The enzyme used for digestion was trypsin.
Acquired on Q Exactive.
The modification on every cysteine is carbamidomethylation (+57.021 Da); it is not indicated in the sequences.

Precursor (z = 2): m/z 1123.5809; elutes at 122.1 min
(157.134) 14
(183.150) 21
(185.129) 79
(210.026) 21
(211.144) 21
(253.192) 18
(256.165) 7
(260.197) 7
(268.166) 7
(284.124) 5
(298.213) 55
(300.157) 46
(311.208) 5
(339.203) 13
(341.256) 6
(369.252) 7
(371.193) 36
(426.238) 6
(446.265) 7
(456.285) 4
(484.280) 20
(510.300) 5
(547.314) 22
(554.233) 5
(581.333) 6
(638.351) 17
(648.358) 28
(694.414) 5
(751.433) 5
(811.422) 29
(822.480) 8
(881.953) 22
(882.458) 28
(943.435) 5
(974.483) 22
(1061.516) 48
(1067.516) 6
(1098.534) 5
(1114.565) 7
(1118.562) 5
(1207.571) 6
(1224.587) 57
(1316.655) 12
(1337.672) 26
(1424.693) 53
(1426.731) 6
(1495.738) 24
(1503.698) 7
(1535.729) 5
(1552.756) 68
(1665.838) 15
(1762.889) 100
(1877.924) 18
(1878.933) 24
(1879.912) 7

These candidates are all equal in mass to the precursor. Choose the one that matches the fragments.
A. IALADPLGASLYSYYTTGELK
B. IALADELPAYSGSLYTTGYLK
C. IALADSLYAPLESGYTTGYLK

The answer is A.

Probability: 0.99
Assignments: 157.134 is a2 | 183.150 is int(PL-CO) | 185.129 is b2 | 211.144 is int(PL) | 256.165 is int(ALA) | 260.197 is y2 | 268.166 is int(PLG) | 284.124 is int(ADP) | 298.213 is b3 | 300.157 is int(LAD) | 339.203 is int(PLGA) | 341.256 is a4 | 369.252 is b4 | 371.193 is int(ALAD) | 426.238 is int(PLGAS) | 446.265 is y4 | 456.285 is a5 | 484.280 is b5 | 547.314 is y5 | 581.333 is b6 | 648.358 is y6 | 694.414 is b7 | 751.433 is b8 | 811.422 is y7 | 822.480 is b9 | 881.953 is y16 2+ | 882.458 is y16 2+ iso1 | 974.483 is y8 | 1061.516 is y9 | 1114.565 is precursor-H2O 2+ | 1207.571 is y10-NH3 | 1224.587 is y10 | 1337.672 is y11 | 1424.693 is y12 | 1495.738 is y13 | 1535.729 is y14-NH3 | 1552.756 is y14 | 1665.838 is y15 | 1762.889 is y16 | 1877.924 is y17 | 1878.933 is y17 iso1